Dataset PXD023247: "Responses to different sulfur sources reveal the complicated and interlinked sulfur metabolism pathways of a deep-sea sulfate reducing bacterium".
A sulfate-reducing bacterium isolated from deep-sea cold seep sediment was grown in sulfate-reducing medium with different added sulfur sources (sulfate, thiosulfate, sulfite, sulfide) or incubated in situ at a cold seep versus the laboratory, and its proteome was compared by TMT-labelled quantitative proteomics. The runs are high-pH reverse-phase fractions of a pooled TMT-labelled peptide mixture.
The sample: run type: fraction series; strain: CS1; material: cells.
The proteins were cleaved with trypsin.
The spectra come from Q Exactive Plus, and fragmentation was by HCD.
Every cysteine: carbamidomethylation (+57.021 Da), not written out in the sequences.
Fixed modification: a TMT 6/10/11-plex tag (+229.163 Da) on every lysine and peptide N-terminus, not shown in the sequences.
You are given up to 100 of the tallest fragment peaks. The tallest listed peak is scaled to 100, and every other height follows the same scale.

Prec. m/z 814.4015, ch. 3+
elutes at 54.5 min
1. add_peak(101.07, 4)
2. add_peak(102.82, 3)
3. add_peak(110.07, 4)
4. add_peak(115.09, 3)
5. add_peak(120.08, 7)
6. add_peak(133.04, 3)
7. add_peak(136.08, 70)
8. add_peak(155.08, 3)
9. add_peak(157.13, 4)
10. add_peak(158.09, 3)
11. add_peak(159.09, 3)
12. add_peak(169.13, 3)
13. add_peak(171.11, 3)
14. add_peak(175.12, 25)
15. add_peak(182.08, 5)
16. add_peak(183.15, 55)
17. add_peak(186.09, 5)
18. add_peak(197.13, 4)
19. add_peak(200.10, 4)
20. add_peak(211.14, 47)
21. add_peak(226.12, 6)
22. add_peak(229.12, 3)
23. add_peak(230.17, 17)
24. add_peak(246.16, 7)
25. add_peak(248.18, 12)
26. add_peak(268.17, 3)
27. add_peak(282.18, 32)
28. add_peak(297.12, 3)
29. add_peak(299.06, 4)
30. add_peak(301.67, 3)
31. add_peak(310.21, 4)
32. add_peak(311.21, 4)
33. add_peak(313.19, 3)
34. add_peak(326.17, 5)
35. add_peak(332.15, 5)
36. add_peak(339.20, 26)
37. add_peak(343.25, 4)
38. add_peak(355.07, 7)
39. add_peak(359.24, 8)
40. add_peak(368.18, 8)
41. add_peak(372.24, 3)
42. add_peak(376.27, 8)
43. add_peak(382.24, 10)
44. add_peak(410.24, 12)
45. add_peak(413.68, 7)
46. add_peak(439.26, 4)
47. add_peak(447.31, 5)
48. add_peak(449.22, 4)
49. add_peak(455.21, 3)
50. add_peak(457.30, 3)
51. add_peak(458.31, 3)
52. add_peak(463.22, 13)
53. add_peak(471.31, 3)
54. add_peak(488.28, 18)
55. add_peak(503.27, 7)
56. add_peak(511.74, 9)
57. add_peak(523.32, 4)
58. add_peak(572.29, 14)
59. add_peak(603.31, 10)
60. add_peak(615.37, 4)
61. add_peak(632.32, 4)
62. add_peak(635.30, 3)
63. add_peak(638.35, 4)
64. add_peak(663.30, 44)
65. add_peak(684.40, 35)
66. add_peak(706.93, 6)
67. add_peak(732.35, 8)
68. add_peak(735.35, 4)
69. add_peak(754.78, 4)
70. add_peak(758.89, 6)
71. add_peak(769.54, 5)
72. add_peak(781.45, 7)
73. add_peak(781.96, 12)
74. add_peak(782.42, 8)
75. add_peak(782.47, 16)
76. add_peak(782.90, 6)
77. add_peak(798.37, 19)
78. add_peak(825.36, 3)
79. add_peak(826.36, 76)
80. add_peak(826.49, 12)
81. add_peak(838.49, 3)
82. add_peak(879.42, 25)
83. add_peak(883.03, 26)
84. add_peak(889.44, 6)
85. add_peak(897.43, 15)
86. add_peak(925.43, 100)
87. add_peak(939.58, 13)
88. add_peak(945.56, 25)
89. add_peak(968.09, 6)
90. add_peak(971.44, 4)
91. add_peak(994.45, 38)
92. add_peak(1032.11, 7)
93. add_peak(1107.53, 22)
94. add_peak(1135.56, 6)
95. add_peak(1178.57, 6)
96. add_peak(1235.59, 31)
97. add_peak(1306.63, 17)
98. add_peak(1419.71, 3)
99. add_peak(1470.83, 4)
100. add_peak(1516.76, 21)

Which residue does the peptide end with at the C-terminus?
Arginine, symbol R.

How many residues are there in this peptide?
Residues: 20.

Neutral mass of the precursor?
(m/z − 1.00728) × 3 = 2440.183 Da.

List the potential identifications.
GSECYVPLAGAIDFEDELAR
Probability: 99%

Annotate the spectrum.
120.08  imm F
133.04  imm C(cam)
136.08  imm Y
158.09  y1-NH3+
169.13  int(VP-CO)
175.12  y1+
183.15  int(PL-CO)
197.13  int(VP)
200.10  int(AGA)
211.14  int(PL)
229.12  int(ID)
230.17  whole tag
246.16  y2+
282.18  int(PLA)
310.21  int(VPL)
313.19  int(LAGA)
339.20  int(PLAG)
359.24  y3+
410.24  int(PLAGA)
488.28  y4+
503.27  b3+
523.32  int(PLAGAI)
603.31  y5+
635.30  a4+
663.30  b4+
732.35  y6+
758.89  y14++
798.37  a5+
826.36  b5+
879.42  y7+
897.43  a6+
925.43  b6+
994.45  y8+
1107.53  y9+
1135.56  b8+
1178.57  y10+
1235.59  y11+
1306.63  y12+
1419.71  y13+
1516.76  y14+